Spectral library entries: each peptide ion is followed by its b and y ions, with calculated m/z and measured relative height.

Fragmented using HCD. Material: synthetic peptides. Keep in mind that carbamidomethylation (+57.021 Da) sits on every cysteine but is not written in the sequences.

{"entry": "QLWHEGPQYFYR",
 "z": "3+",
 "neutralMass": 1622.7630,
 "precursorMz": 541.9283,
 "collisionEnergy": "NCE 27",
 "msms": [[175.119, 90, "y1"], [242.150, 60, "b2"], [243.129, 40, "y3++"], [283.148, 60, "b4++"], [324.661, 100, "y4++"], [338.182, 240, "y2"], [424.706, 120, "b7++"], [437.216, 270, "y6++"], [465.727, 150, "y7++"], [485.251, 679, "y3"], [488.735, 20, "b8++"], [530.248, 400, "y8++"], [565.288, 20, "b4"], [598.778, 220, "y9++"], [648.314, 999, "y4"], [691.817, 350, "y10++"], [748.359, 100, "y11++"], [751.352, 40, "b6"], [776.373, 190, "y5"], [848.405, 120, "b7"], [873.425, 100, "y6"], [930.447, 170, "y7"], [976.464, 20, "b8"], [1059.489, 130, "y8"]]}

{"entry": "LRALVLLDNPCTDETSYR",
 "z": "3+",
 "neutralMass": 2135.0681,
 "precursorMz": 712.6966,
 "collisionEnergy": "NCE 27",
 "msms": [[175.119, 50, "y1"], [333.737, 30, "b6++"], [338.182, 30, "y2"], [390.279, 30, "b7++"], [425.214, 100, "y3"], [447.792, 40, "b8++"], [454.314, 40, "b4"], [504.814, 50, "b9++"], [526.262, 160, "y4"], [553.382, 210, "b5"], [564.735, 999, "y9++"], [621.756, 70, "y10++"], [655.305, 110, "y5"], [666.466, 380, "b6"], [770.332, 200, "y6"], [779.550, 170, "b7"], [871.379, 320, "y7"], [894.577, 290, "b8"], [1008.620, 519, "b9"], [1031.410, 170, "y8"], [1128.463, 280, "y9"], [1242.505, 30, "y10"], [1357.532, 30, "y11"]]}

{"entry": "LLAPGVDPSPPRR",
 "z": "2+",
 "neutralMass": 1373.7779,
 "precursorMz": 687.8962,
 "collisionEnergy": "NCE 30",
 "msms": [[175.119, 140, "y1"], [227.175, 120, "b2"], [298.213, 40, "b3"], [355.209, 619, "y6++"], [412.722, 20, "y7++"], [428.273, 10, "y3"], [525.326, 20, "y4"], [539.294, 430, "y10++"], [551.355, 10, "b6"], [574.812, 180, "y11++"], [631.354, 40, "y12++"], [666.382, 210, "b7"], [709.410, 999, "y6"], [824.437, 30, "y7"], [1077.580, 60, "y10"], [1148.617, 10, "y11"], [1200.674, 40, "b12"]]}

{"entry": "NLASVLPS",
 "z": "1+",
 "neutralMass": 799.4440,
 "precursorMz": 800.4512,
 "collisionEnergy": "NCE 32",
 "msms": [[203.103, 465, "y2"], [228.134, 999, "b2"], [299.171, 624, "b3"], [316.187, 204, "y3"], [386.203, 340, "b4"], [485.272, 250, "b5"], [598.356, 182, "b6"]]}

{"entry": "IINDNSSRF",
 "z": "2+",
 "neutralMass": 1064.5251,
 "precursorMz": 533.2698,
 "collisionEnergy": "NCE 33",
 "msms": [[166.086, 10, "y1"], [227.175, 90, "b2"], [322.187, 20, "y2"], [341.218, 10, "b3"], [409.219, 30, "y3"], [496.251, 70, "y4"], [610.294, 230, "y5"], [725.321, 150, "y6"], [839.364, 999, "y7"], [952.448, 170, "y8"]]}

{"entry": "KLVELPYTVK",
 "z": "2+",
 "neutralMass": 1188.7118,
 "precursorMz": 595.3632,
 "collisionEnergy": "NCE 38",
 "msms": [[147.113, 323, "y1"], [242.186, 123, "b2"], [246.181, 169, "y2"], [341.255, 92, "b3"], [347.229, 338, "y3"], [470.297, 46, "b4"], [510.292, 92, "y4"], [583.381, 246, "b5"], [607.345, 999, "y5"], [680.434, 46, "b6"], [720.429, 200, "y6"], [843.497, 61, "b7"], [849.472, 169, "y7"], [944.545, 46, "b8"], [948.540, 277, "y8"], [1061.624, 108, "y9"]]}

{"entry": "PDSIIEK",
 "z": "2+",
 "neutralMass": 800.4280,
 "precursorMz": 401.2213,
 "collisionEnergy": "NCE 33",
 "msms": [[147.113, 999, "y1"], [213.087, 490, "b2"], [276.155, 699, "y2"], [300.119, 839, "b3"], [389.239, 649, "y3"], [413.203, 490, "b4"], [502.324, 120, "y4"], [526.287, 70, "b5"], [589.356, 460, "y5"], [655.330, 30, "b6"], [704.383, 879, "y6"]]}

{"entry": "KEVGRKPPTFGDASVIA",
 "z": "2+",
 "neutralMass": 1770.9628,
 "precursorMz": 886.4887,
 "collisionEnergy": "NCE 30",
 "msms": [[203.139, 100, "y2"], [258.145, 30, "b2"], [302.207, 20, "y3"], [357.213, 40, "b3"], [497.296, 10, "b9++"], [570.336, 60, "b5"], [570.830, 40, "b10++"], [599.341, 20, "b11++"], [632.325, 10, "y7"], [656.854, 300, "b12++"], [692.373, 180, "b13++"], [698.431, 230, "b6"], [735.889, 529, "b14++"], [757.920, 20, "y15++"], [785.423, 999, "b15++"], [795.484, 40, "b7"], [822.441, 30, "y16++"], [841.965, 619, "b16++"], [1074.547, 100, "y11"], [1140.652, 30, "b10"], [1312.701, 70, "b12"], [1470.770, 20, "b14"], [1514.833, 20, "y15"], [1569.838, 30, "b15"]]}

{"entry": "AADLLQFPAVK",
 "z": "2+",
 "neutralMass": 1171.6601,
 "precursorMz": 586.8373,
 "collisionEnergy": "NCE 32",
 "msms": [[143.081, 280, "b2"], [147.113, 140, "y1"], [246.181, 110, "y2"], [258.108, 999, "b3"], [317.218, 50, "y3"], [371.193, 270, "b4"], [401.745, 40, "y7++"], [414.271, 759, "y4"], [484.277, 90, "b5"], [561.340, 450, "y5"], [612.335, 30, "b6"], [689.398, 470, "y6"], [759.404, 20, "b7"], [802.482, 569, "y7"], [915.566, 120, "y8"], [1030.593, 190, "y9"], [1101.630, 10, "y10"]]}